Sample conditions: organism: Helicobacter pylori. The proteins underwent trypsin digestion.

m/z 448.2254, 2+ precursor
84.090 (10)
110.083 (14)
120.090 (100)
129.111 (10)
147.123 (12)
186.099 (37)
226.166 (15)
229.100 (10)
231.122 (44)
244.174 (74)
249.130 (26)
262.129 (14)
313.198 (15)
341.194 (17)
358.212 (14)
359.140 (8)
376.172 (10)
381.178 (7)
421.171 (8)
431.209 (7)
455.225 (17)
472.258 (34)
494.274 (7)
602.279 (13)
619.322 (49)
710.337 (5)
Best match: EFFNNPK
Confidence in the match: 95%
Modifications: none | Monoisotopic mass: 894.4236 Da | Mass error: +14.1 ppm | Cleavages seen: 3 of 6 | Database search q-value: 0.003 | From protein: Probable ABC transporter ATP-binding protein PEB1C (HK440_06485, A0AAE7DUY3) | Position in protein: 225-231 | Taxon: Helicobacter pylori
Marked peaks: 358.21 (y3); 455.23 (y4-NH3); 472.26 (y4); 619.32 (y5)